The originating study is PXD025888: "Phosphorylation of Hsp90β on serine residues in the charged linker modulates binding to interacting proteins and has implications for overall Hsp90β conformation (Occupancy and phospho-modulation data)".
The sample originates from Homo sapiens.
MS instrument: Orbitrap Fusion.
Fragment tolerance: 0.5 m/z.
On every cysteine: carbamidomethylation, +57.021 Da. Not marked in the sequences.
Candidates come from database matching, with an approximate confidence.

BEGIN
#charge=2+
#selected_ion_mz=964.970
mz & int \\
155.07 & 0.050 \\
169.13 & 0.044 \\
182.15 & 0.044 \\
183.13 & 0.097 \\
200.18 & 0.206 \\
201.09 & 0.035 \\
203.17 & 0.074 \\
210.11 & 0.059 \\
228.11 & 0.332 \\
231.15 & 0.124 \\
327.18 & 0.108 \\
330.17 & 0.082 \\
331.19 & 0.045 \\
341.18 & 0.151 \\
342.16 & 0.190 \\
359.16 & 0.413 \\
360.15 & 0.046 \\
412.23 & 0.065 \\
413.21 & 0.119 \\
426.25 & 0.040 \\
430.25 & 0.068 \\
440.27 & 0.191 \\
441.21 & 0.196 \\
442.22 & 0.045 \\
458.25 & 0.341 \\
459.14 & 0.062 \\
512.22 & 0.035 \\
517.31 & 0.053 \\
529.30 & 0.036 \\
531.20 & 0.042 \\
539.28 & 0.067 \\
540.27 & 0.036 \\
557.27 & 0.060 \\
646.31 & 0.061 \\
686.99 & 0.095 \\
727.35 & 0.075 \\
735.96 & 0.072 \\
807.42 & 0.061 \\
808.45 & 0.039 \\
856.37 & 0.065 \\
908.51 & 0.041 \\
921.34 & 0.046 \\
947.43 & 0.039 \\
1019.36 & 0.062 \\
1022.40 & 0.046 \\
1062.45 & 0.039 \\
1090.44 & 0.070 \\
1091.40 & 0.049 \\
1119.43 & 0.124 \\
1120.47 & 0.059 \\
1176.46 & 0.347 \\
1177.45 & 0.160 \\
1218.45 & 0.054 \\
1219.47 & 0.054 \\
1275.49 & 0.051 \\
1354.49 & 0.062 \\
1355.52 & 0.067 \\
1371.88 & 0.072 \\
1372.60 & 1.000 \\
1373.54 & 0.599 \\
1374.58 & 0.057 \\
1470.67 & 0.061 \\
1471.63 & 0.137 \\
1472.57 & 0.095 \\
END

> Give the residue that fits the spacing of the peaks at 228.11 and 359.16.
The separation is 131.05, consistent with methionine (M) at residue mass 131.04.

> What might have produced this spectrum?
QVMVVPVGPTCDEYAQK(+8)
Confidence in the match: confident

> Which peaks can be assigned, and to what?
155.07: y1 | 200.18: a2 | 210.11: b2-H2O | 228.11: b2 | 341.18: b3-H2O | 342.16: b3-NH3 | 359.16: b3 | 360.15: b3 isotope | 430.25: a4 | 440.27: b4-H2O | 441.21: b4-NH3 | 442.22: b4-NH3 isotope | 458.25: b4 | 459.14: b4 isotope | 517.31: y4 | 529.30: a5 | 539.28: b5-H2O | 557.27: b5 | 646.31: y5 | 686.99: y12++ | 727.35: y13-H2O++ | 921.34: y7 | 1022.40: y8 | 1119.43: y9 | 1120.47: y9 isotope | 1176.46: y10 | 1177.45: y10 isotope | 1275.49: y11 | 1355.52: y12-NH3 | 1372.60: y12 | 1373.54: y12 isotope | 1471.63: y13 | 1472.57: y13 isotope

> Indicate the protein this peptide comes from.
Threonine--tRNA ligase 1, cytoplasmic (TARS1, P26639), residues 620 to 636.

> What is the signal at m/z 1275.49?
The ion at m/z 1275.49 is y11, corresponding to the last 11 residues (VGPTCDEYAQK), charge 1+.

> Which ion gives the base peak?
Ion: y12. m/z: 1372.60. Corresponds to the last 12 residues (PVGPTCDEYAQK), charge 1+.